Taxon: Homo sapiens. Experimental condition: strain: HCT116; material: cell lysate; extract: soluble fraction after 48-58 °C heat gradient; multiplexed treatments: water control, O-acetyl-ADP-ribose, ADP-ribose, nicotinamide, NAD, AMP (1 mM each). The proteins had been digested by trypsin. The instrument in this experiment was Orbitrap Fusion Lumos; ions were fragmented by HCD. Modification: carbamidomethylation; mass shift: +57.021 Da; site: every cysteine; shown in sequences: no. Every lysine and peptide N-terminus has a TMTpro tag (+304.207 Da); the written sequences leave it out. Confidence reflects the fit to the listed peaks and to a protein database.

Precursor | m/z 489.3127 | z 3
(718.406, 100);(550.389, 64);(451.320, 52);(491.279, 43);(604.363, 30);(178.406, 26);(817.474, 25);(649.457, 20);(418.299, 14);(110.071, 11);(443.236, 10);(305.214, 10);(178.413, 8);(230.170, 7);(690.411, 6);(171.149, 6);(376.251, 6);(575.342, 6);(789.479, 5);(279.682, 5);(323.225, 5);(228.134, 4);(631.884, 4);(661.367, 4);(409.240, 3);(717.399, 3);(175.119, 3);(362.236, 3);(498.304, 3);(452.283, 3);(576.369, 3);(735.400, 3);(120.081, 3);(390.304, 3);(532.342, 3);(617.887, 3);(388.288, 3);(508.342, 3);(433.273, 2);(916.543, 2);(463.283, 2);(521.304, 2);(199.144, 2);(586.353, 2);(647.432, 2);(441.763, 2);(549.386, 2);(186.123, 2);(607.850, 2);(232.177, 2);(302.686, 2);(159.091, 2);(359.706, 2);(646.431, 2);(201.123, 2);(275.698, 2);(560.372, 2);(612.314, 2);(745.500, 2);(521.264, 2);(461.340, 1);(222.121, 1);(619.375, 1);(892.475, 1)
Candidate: GEINVVVK 99%
Modifications: only the fixed ones
Calculated monoisotopic mass: 1464.9161 Da
Mass error: +0.1 ppm
Bonds covered: 7 of 7
Species: Homo sapiens
Neutral mass: 1464.916 Da
Order taken from the database: none
Ion assignments:
internal VV-CO 171.15
internal VV 199.14
internal IN 228.13
y2^2 275.70
whole tag 305.21
b1 362.24
y1 451.32
a2 463.28
b2 491.28
y2 550.39
a3 576.37
b3-H2O 586.35
b3 604.36
y3 649.46
a4 690.41
b4 718.41
a5 789.48
b5 817.47
b6 916.54